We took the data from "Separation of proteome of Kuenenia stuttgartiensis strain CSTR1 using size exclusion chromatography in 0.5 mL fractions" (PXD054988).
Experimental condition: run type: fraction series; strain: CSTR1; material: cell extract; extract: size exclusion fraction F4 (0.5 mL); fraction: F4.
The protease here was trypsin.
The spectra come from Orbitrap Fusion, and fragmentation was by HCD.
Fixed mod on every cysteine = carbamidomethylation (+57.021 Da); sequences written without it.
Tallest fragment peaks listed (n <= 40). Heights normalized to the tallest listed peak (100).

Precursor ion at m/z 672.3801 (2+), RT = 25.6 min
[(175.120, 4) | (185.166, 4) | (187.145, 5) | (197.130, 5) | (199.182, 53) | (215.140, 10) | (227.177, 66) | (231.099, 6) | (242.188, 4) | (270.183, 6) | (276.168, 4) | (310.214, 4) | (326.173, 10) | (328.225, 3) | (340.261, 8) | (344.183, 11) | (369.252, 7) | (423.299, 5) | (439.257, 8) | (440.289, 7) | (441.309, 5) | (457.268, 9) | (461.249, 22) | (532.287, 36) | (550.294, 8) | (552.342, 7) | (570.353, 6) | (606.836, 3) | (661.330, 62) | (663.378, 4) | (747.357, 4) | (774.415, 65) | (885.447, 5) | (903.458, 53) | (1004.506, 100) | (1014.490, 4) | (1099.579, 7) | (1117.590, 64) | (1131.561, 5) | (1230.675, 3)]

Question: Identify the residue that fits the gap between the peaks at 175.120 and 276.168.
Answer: The residue matching the gap of 101.048 is threonine (T), residue mass 101.048.

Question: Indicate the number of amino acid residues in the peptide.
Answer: Residues: 12.

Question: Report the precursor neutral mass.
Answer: Neutral mass = 2 × (m/z − 1.00728) = 1342.746 Da.

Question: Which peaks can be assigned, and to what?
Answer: 175.12 [y1] | 187.15 [int LT-CO] | 197.13 [int LT-H2O] | 199.18 [a2] | 215.14 [int LT] | 227.18 [b2] | 231.10 [int TE] | 276.17 [y2] | 310.21 [int LLT-H2O] | 326.17 [int LTE-H2O] | 328.23 [int LLT] | 340.26 [b3] | 344.18 [int LTE] | 423.30 [b4-H2O] | 441.31 [b4] | 457.27 [int LLTE] | 461.25 [y4] | 532.29 [y5] | 550.29 [y10-H2O^2] | 552.34 [b5-H2O] | 570.35 [b5] | 606.84 [y11-H2O^2] | 661.33 [y6] | 663.38 [p-H2O^2] | 774.42 [y7] | 885.45 [y8-H2O] | 903.46 [y8] | 1004.51 [y9] | 1099.58 [y10-H2O] | 1117.59 [y10] | 1230.68 [y11]

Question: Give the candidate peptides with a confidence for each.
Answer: {"LLLTEIEAGQTR": "99%"}

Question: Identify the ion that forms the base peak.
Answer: m/z 1004.506 is assigned as y9, that is, the last 9 residues (TEIEAGQTR), charge 1+.